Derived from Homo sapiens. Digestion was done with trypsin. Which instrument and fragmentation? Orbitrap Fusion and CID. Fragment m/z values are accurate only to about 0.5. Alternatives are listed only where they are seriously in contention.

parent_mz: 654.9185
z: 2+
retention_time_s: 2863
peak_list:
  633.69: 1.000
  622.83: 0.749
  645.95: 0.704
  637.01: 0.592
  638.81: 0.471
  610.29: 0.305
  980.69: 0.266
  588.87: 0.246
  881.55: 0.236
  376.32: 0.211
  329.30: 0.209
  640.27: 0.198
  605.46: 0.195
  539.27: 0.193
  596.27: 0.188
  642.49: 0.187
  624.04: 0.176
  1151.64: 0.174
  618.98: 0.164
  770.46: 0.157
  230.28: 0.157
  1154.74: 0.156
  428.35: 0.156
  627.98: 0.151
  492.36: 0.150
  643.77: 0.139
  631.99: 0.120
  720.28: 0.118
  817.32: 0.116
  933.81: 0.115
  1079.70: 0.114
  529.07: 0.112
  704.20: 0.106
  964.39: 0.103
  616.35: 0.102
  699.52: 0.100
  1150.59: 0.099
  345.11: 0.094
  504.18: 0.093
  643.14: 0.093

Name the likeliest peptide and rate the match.
  [+229.1629]-VVTK[+42.0106]AYK[+229.1629]	firm, 99%

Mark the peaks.
ion	m/z
y1	376.32
y2	539.27
y3	610.29
y5	881.55
y6	980.69
b1	329.30
b2	428.35
b4	699.52
b5	770.46
prec-H2O^2+	645.95

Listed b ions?
b1, b2, b4 and b5.